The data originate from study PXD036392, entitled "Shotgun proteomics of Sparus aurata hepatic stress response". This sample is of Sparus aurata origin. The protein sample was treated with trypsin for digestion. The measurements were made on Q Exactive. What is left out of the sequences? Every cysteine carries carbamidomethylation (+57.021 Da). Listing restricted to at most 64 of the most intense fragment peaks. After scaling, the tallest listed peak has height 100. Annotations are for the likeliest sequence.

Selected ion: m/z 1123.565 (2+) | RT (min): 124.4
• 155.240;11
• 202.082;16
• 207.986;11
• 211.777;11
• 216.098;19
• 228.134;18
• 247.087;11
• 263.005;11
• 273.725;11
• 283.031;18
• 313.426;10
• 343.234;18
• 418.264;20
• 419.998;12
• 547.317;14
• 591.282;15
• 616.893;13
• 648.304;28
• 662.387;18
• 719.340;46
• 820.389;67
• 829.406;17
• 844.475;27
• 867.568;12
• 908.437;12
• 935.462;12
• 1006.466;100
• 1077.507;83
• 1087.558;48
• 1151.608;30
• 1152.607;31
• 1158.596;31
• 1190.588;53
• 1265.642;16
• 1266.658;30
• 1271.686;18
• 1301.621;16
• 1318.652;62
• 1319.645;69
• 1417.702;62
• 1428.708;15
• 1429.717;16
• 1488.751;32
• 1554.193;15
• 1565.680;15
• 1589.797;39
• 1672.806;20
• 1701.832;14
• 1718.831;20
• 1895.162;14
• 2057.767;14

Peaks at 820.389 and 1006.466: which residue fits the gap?
The distance between the peaks is 186.077, which fits the residue mass of tryptophan (W), 186.079.

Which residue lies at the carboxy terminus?
Arginine, written R.

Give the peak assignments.
202.08,internal-NS
216.10,internal-NT
228.13,internal-NL
591.28,y5
648.30,y6
719.34,y7
820.39,y8
829.41,b8
1006.47,y9
1077.51,y10
1151.61,b11-H2O
1152.61,b11-H2O isotope
1190.59,y11
1301.62,y12-NH3
1318.65,y12
1319.65,y12 isotope
1417.70,y13
1488.75,y14
1589.80,y15
1718.83,y16

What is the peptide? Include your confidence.
1. VNSNLETAVQLAWTAGSNNTR, 99%

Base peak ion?
The peak at m/z 1006.466 comes from y9, that is, the last 9 residues (WTAGSNNTR), charge 1+.

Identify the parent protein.
Non-selective voltage-gated ion channel VDAC3 (vdac3, A0A671YLA6), residues 239 to 259.

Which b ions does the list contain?
b8.

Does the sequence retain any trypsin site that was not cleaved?
The peptide contains none.